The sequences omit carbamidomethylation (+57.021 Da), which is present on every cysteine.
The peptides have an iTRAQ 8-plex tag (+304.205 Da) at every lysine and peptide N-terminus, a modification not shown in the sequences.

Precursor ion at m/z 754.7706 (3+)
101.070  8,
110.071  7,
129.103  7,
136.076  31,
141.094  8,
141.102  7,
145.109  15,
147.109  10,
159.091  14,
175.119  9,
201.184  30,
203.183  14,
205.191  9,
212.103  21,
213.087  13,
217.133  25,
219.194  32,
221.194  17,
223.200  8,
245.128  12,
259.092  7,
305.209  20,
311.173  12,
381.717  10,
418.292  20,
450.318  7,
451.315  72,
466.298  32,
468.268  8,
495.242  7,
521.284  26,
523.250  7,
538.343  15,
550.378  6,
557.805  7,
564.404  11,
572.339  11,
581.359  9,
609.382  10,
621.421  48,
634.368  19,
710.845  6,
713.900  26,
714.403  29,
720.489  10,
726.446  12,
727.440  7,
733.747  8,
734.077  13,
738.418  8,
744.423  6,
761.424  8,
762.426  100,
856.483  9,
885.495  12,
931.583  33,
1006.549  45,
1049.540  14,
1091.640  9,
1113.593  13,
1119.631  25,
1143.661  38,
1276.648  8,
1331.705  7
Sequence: TDLQPFLPDPNVGLK, probability 99%
Modified residues: only the fixed ones
Elemental formula: C90[13C]14H168N24[15N]2O29
Calculated monoisotopic mass: 2261.2881 Da
Intensity explained: 54%
Bonds covered: 10 of 14
Protein: Myotubularin phosphatase domain-containing protein (PHATRDRAFT_50076, B7GCU5)
Residues: 665-679
Protein's organism: Phaeodactylum tricornutum
Order taken from the database: T1-D2, P5-F6, P8-D9, P10-N11
Ion assignments:
y(1): 451.315
y(2): 564.404
y(3): 621.421
y(4): 720.489
y(6): 931.583
y(6)++: 466.298
y(8): 1143.661
y(8)++: 572.339
b(2): 521.284
b(3): 634.368
b(4): 762.426
b(6): 1006.549
b(7): 1119.631
b(9): 1331.705
b(4)-H2O: 744.423
a(7): 1091.640
internal-PN: 212.103
internal-PD: 213.087
internal-PF-CO: 217.133
internal-PF: 245.128
internal-PDPNV: 523.250
Imm-Q: 101.070
tag ion: 305.209

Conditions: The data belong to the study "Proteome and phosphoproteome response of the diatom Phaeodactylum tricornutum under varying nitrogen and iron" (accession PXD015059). Organism: Phaeodactylum tricornutum. The sample: material: cells. Proteins were digested with trypsin. The instrument was LTQ Orbitrap Velos.